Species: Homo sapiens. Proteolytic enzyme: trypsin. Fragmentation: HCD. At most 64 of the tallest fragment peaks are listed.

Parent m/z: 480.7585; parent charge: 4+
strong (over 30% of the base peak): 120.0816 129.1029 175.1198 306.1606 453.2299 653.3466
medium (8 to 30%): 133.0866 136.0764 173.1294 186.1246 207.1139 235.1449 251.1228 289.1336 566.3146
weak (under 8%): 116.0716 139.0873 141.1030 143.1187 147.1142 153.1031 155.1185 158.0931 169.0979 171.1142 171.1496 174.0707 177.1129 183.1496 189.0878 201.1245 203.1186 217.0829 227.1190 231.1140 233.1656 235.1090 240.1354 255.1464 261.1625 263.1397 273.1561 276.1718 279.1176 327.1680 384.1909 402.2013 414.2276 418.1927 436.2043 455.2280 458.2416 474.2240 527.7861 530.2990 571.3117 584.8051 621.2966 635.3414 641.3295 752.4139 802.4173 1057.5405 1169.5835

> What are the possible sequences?
GKSEKEFKAYVSLFMR
Est. probability: 0.99
Could also be: none in contention

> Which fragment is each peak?
120.0816 = Imm-F, 136.0764 = Imm-Y, 158.0931 = y_1-NH3, 169.0979 = b_2-NH3, 173.1294 = int SL-CO, 175.1198 = y_1, 186.1246 = b_2, 189.0878 = int SE-CO, 201.1245 = int SL, 207.1139 = int AY-CO, 217.0829 = int SE, 227.1190 = y_3^2, 233.1656 = int LF-CO, 235.1090 = int AY, 235.1449 = int YV-CO, 251.1228 = int FM-CO, 255.1464 = b_3-H2O, 261.1625 = int LF, 263.1397 = int YV, 273.1561 = b_3, 276.1718 = int FK, 279.1176 = int FM, 289.1336 = y_2-NH3, 306.1606 = y_2, 384.1909 = b_4-H2O, 402.2013 = b_4, 436.2043 = y_3-NH3, 453.2299 = y_3, 458.2416 = y_7^2, 474.2240 = int SEKE, 530.2990 = b_5, 566.3146 = y_4, 584.8051 = b_10^2, 635.3414 = y_5-H2O, 641.3295 = b_6-H2O, 653.3466 = y_5, 752.4139 = y_6